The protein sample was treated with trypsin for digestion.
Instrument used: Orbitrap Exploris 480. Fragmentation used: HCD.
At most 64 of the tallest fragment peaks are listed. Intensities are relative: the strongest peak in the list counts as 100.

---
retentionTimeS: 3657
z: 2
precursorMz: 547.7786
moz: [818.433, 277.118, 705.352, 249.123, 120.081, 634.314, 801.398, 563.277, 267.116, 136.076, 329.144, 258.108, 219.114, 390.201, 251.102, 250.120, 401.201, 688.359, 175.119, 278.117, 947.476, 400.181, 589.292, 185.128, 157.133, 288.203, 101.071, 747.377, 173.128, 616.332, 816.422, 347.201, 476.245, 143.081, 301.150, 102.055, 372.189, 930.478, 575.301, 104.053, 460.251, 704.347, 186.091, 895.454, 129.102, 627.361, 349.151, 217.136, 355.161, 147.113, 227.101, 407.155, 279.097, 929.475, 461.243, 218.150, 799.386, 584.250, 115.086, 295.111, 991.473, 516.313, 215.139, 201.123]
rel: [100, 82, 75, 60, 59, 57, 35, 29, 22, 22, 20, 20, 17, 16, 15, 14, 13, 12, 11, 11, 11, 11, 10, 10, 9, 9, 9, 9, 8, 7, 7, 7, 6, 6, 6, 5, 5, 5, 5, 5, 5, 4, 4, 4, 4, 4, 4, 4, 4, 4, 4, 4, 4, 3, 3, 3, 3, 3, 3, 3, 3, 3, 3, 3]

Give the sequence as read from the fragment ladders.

The precursor ion at m/z 547.7786 carries charge 2+, so its neutral mass is 1093.543 Da.

y fragments, read from the C-terminus, starting with one water and one proton (19.018):
y1 175.119: +156.101 = R
y3 347.201: +172.082 = maybe A + T; order not shown
y4 476.245: +129.044 = E
y5 563.277: +87.032 = S
y6 634.314: +71.037 = A
y7 705.352: +71.038 = A
y8 818.433: +113.081 = L/I
y9 947.476: +129.043 = E
MH+ - last y ion: 147.07 = F

From the N-terminus, the b series, with one proton (1.007) as its origin:
b2 277.118: +276.111 = maybe E + F; order not shown
b3 390.201: +113.083 = L/I
b4 461.243: +71.042 = A

Sequence with mass gaps: FELAASE<172.082>R. L is written for L/I.

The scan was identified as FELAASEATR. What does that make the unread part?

AT weighs 172.085, for the gap of 172.082.
Its calculated mass is 1093.540 Da, and the precursor gives 1093.543.

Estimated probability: 99%
Fragment assignments: 818.433 y8 | 277.118 b2 | 705.352 y7 | 249.123 a2 | 120.081 Imm-F | 634.314 y6 | 563.277 y5 | 390.201 b3 | 175.119 y1 | 947.476 y9 | 185.128 int. LA | 157.133 int. LA-CO | 347.201 y3 | 476.245 y4 | 143.081 int. AA | 102.055 Imm-E | 372.189 b3-H2O | 929.475 y9-H2O | 461.243 b4 | 115.086 int. AA-CO